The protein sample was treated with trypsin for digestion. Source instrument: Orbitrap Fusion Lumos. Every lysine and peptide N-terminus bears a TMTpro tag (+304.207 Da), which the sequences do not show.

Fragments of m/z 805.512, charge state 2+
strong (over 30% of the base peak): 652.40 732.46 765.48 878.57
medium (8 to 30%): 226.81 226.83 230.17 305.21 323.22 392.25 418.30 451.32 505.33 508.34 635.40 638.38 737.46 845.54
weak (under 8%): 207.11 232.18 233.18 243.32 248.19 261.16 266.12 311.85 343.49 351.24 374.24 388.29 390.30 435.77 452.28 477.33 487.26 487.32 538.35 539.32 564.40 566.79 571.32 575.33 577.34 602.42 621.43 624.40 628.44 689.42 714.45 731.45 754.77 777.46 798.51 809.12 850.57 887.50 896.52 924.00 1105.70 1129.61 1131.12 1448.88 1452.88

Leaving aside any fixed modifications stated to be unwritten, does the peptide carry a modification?
Negative.

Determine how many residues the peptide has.
Peptide length = 9 residues.

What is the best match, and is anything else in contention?
SIFILPPSK
Assignment confidence: 99%

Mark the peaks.
* 261.16 = internal IF
* 305.21 = intact tag
* 392.25 = b1
* 451.32 = y1
* 477.33 = a2
* 487.32 = b2-H2O
* 505.33 = b2
* 538.35 = y2
* 624.40 = a3
* 635.40 = y3
* 652.40 = b3
* 714.45 = y4-H2O
* 732.46 = y4
* 765.48 = b4
* 845.54 = y5
* 850.57 = a5
* 878.57 = b5

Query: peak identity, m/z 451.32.
mz=451.32; ion=y1; description=the last residue (K), charge 1+